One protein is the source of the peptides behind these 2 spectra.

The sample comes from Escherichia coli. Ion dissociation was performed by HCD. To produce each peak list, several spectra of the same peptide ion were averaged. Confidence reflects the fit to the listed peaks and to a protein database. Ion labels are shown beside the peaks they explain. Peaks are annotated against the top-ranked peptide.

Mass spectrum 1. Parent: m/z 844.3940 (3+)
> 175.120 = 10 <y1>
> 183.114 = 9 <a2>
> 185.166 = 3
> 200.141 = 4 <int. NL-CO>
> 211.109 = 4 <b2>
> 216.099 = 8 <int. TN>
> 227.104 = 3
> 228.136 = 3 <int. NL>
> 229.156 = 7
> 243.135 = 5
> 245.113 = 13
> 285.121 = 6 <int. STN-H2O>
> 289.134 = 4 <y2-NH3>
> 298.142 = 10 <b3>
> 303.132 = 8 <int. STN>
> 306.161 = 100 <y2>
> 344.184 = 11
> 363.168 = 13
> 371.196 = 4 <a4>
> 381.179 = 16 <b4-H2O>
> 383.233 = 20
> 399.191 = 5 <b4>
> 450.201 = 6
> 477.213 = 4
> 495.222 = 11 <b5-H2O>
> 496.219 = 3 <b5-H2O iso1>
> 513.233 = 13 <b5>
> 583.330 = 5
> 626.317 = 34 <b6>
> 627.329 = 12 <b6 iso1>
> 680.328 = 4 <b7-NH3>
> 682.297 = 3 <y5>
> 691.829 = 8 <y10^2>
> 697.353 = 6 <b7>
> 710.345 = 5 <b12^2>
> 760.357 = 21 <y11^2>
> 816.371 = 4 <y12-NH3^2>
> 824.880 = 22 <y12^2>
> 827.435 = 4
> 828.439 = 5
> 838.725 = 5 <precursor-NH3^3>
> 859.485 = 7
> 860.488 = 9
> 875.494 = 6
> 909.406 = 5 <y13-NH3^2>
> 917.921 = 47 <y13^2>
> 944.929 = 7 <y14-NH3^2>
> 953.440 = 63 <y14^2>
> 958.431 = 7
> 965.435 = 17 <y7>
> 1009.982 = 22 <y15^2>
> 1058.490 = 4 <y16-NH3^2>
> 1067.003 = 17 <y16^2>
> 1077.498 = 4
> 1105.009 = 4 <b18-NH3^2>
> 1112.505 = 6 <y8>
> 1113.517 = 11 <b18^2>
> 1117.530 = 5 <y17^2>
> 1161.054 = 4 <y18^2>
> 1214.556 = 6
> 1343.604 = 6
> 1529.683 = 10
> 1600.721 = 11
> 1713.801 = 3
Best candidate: Q[-17.0265]VSTNLAWEHNRFPWNFDMR
Confidence: 99%

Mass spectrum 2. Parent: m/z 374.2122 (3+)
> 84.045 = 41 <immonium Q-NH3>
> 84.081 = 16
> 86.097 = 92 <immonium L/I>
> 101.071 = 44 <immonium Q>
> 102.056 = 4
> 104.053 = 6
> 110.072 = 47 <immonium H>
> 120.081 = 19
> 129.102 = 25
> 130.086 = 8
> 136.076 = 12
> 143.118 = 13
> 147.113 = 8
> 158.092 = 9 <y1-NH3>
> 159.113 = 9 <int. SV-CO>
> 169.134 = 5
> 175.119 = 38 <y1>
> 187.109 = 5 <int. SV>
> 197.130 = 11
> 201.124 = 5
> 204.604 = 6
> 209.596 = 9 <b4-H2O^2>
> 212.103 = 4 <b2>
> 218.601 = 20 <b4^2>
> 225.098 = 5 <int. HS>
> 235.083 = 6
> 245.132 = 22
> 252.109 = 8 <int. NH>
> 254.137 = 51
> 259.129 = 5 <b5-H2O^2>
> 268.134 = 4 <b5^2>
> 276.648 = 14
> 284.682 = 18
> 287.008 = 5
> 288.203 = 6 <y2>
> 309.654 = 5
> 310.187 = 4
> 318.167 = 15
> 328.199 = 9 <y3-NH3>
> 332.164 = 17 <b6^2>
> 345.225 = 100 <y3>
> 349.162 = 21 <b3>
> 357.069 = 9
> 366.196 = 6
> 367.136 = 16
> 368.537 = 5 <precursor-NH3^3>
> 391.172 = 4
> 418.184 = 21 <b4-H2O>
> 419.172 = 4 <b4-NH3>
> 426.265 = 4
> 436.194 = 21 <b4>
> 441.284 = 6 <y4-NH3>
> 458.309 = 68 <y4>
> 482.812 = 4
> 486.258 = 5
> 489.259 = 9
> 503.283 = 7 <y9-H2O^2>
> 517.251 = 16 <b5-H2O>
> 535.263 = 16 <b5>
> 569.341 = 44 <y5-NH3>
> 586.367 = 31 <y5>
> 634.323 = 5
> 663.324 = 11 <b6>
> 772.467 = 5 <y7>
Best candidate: PNHSVQIGIR
Confidence: 99%

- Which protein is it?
  Agmatinase (speB, P60651).

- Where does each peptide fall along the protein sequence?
  QVSTNLAWEHNRFPWNFDMR (61-80), PNHSVQIGIR (178-187).

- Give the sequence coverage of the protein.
  The covered part amounts to 30 of 306 residues (10%).